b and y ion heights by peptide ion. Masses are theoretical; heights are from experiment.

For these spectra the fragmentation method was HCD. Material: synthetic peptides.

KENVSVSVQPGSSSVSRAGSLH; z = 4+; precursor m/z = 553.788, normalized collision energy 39
{156.0768, 100} <y1+>
{258.1448, 3} <b2+>
{269.1608, 6} <y2+>
{279.6477, 3} <b5++>
{356.1928, 2} <y3+>
{364.1959, 4} <y7++>
{372.1878, 3} <b3+>
{372.6980, 6} <b7++>
{413.2143, 4} <y4+>
{413.7301, 2} <y8++>
{414.5460, 10} <y13+++>
{457.2462, 4} <y9++>
{471.2562, 11} <b4+>
{484.2514, 5} <y5+>
{500.7621, 7} <y10++>
{544.2782, 10} <y11++>
{558.2882, 19} <b5+>
{572.7889, 24} <y12++>
{621.3153, 49} <y13++>
{640.3525, 5} <y6+>
{657.3566, 16} <b6+>
{727.3846, 26} <y7+>
{744.3887, 24} <b7+>
{826.4530, 9} <y8+>
{843.4570, 8} <b8+>
{913.4850, 11} <y9+>
{971.5156, 2} <b9+>
{1000.5170, 8} <y10+>
{1087.5491, 13} <y11+>
{1144.5706, 14} <y12+>

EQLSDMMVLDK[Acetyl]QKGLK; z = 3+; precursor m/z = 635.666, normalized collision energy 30
{147.1128, 12} <y1+>
{258.1085, 19} <b2+>
{260.1969, 3} <y2+>
{317.2183, 12} <y3+>
{371.1925, 5} <b3+>
{372.2423, 2} <y6++>
{429.7558, 3} <y7++>
{445.3133, 7} <y4+>
{486.2979, 11} <y8++>
{535.8320, 17} <y9++>
{573.3719, 5} <y5+>
{601.3523, 22} <y10++>
{666.8726, 30} <y11++>
{704.2920, 1} <b6+>
{724.3860, 33} <y12++>
{743.4774, 14} <y6+>
{767.9020, 100} <y13++>
{824.4440, 46} <y14++>
{858.5043, 29} <y7+>
{971.5884, 45} <y8+>
{1070.6569, 21} <y9+>
{1201.6973, 8} <y10+>

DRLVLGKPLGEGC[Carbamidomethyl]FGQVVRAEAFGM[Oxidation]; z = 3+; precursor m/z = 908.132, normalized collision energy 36
{166.0532, 64} <y1+>
{223.0747, 78} <y2+>
{272.1353, 19} <b2+>
{370.1431, 20} <y3+>
{385.2194, 11} <b3+>
{391.7478, 2} <b7++>
{399.1842, 4} <y7++>
{440.2742, 26} <b8++>
{441.1802, 6} <y4+>
{484.2878, 37} <b4+>
{496.8162, 11} <b9++>
{525.3269, 5} <b10++>
{589.8482, 9} <b11++>
{597.3719, 56} <b5+>
{618.3589, 7} <b12++>
{654.3933, 37} <b6+>
{698.3743, 9} <b13++>
{771.9085, 7} <b14++>
{782.4883, 100} <b7+>
{797.3610, 12} <y7+>
{800.4193, 5} <b15++>
{864.4485, 14} <b16++>
{896.4294, 16} <y8+>
{913.9827, 6} <b17++>
{970.9533, 4} <y18++>
{992.6251, 5} <b9+>
{995.4979, 10} <y9+>
{1041.5675, 6} <b19++>
{1049.6466, 4} <b10+>
{1123.5564, 4} <y10+>
{1141.6073, 17} <b21++>
{1177.1259, 11} <b22++>
{1178.6892, 6} <b11+>
{1180.5779, 14} <y11+>
{1235.7107, 2} <b12+>
{1250.6602, 6} <b23++>
{1279.1708, 7} <b24++>
{1327.6464, 5} <y12+>

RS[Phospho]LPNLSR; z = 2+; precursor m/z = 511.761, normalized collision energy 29
{175.1190, 100} <y1+>
{262.1510, 14} <y2+>
{324.1068, 48} <b2+>
{489.2780, 9} <y4+>
{586.3307, 99} <y5+>
{648.2865, 20} <b5+>
{699.4148, 84} <y6+>
{761.3705, 25} <b6+>
{848.4026, 22} <b7+>

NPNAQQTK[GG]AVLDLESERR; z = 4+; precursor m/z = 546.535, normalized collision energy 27
{166.1137, 4} <y2++>
{175.1190, 2} <y1+>
{212.1030, 6} <b2+>
{274.1510, 2} <y4++>
{326.1459, 1} <b3+>
{331.2201, 3} <y2+>
{372.8718, 1} <y9+++>
{395.2143, 16} <y6++>
{396.5508, 1} <y10+++>
{397.1830, 3} <b4+>
{452.7278, 12} <y7++>
{477.2634, 14} <y11+++>
{509.2698, 46} <y8++>
{510.9460, 18} <y12+++>
{525.2416, 4} <b5+>
{534.2651, 4} <b9++>
{547.2947, 9} <y4+>
{553.6322, 4} <y13+++>
{558.8040, 42} <y9++>
{594.3226, 100} <y10++>
{596.3184, 3} <y14+++>
{619.9974, 14} <y15+++>
{653.3002, 4} <b6+>
{658.0117, 11} <y16+++>
{690.3627, 14} <y17+++>
{697.8548, 1} <b12++>
{715.3915, 17} <y11++>
{754.3478, 2} <b7+>
{765.9153, 11} <y12++>
{829.9446, 5} <y13++>
{893.9739, 2} <y14++>
{929.4925, 1} <y15++>

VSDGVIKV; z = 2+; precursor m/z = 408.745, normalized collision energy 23
{118.0863, 4} <y1+>
{187.1077, 35} <b2+>
{246.1812, 15} <y2+>
{302.1347, 3} <b3+>
{350.2054, 2} <b7++>
{359.1561, 6} <b4+>
{359.2107, 3} <y7++>
{359.2653, 10} <y3+>
{458.2245, 6} <b5+>
{458.3337, 2} <y4+>
{515.3552, 15} <y5+>
{571.3086, 4} <b6+>
{630.3821, 65} <y6+>
{699.4036, 10} <b7+>
{717.4141, 100} <y7+>

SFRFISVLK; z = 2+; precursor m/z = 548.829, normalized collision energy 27
{147.1128, 62} <y1+>
{235.1077, 1} <b2+>
{260.1969, 43} <y2+>
{359.2653, 3} <y3+>
{369.7003, 3} <b6++>
{391.2088, 3} <b3+>
{419.2345, 6} <b7++>
{446.2973, 8} <y4+>
{475.7766, 3} <b8++>
{538.2772, 2} <b4+>
{651.3613, 8} <b5+>
{706.4498, 5} <y6+>
{738.3933, 20} <b6+>
{837.4617, 100} <b7+>
{950.5458, 92} <b8+>

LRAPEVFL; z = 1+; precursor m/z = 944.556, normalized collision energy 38
{270.1924, 13} <b2+>
{279.1703, 14} <y2+>
{341.2296, 15} <b3+>
{567.3250, 43} <b5+>
{604.3341, 13} <y5+>
{666.3933, 8} <b6+>
{831.4723, 100} <y7+>

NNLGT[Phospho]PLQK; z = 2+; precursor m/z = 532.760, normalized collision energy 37
{147.1128, 33} <y1+>
{229.0931, 81} <b2+>
{275.1714, 34} <y2+>
{342.1772, 14} <b3+>
{388.2554, 9} <y3+>
{418.7175, 2} <y7++>
{485.3082, 100} <y4+>
{723.3437, 33} <y6+>
{836.4277, 14} <y7+>

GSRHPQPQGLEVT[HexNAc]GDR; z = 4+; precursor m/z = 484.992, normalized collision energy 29
{175.1190, 12} <y1+>
{268.1404, 4} <b5++>
{301.1619, 13} <b3+>
{332.1697, 78} <b6++>
{347.1674, 11} <y3+>
{380.6961, 7} <b7++>
{438.2208, 57} <b4+>
{444.7254, 23} <b8++>
{473.2361, 24} <b9++>
{525.2591, 5} <y8++>
{529.7781, 19} <b10++>
{535.2736, 3} <b5+>
{594.2994, 24} <b11++>
{643.8336, 5} <b12++>
{663.3322, 100} <b6+>
{945.4650, 3} <b9+>

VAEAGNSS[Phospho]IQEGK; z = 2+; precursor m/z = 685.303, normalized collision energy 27
{147.1128, 22} <y1+>
{171.1128, 100} <b2+>
{204.1343, 44} <y2+>
{300.1554, 65} <b3+>
{333.1768, 40} <y3+>
{371.1925, 27} <b4+>
{428.2140, 14} <b5+>
{461.2354, 43} <y4+>
{535.7293, 10} <y10++>
{542.2569, 16} <b6+>
{574.3195, 15} <y5+>
{600.2506, 43} <y11++>
{635.7692, 27} <y12++>
{741.3179, 18} <y6+>
{828.3499, 22} <y7+>
{942.3928, 25} <y8+>
{999.4143, 95} <y9+>
{1070.4514, 83} <y10+>
{1199.4940, 32} <y11+>
{1270.5311, 13} <y12+>

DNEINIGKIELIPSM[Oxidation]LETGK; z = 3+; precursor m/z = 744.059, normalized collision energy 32
{147.1128, 6} <y1+>
{204.1343, 5} <y2+>
{230.0771, 17} <b2+>
{305.1819, 7} <y3+>
{359.1198, 24} <b3+>
{434.2245, 6} <y4+>
{439.7180, 39} <y8++>
{472.2038, 8} <b4+>
{496.2601, 2} <y9++>
{499.2693, 2} <b9++>
{547.3086, 5} <y5+>
{563.7906, 4} <b10++>
{586.2467, 6} <b5+>
{620.3326, 1} <b11++>
{694.3440, 5} <y6+>
{699.3308, 11} <b6+>
{756.3522, 3} <b7+>
{766.4236, 2} <y14++>
{781.3760, 11} <y7+>
{842.4348, 2} <b15++>
{878.4288, 100} <y8+>
{879.9871, 2} <y16++>
{884.4472, 4} <b8+>
{936.5292, 4} <y17++>
{991.5129, 7} <y9+>
{997.5313, 7} <b9+>
{1104.5969, 4} <y10+>
{1126.5739, 18} <b10+>
{1233.6395, 4} <y11+>
{1239.6580, 15} <b11+>

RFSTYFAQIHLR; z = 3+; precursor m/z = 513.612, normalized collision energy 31
{175.1190, 15} <y1+>
{213.1346, 14} <y3++>
{269.6766, 7} <y4++>
{288.2030, 14} <y2+>
{304.1768, 1} <b2+>
{333.7059, 4} <y5++>
{369.2245, 10} <y6++>
{391.2088, 2} <b3+>
{401.6978, 3} <b6++>
{425.2619, 57} <y3+>
{437.2163, 6} <b7++>
{442.7587, 4} <y7++>
{492.2565, 36} <b4+>
{538.3460, 58} <y4+>
{626.3171, 2} <b10++>
{655.3198, 100} <b5+>
{666.4045, 50} <y5+>
{737.4417, 51} <y6+>
{802.3882, 48} <b6+>
{873.4254, 29} <b7+>
{884.5101, 16} <y7+>
{1001.4839, 20} <b8+>
{1047.5735, 1} <y8+>
{1114.5680, 5} <b9+>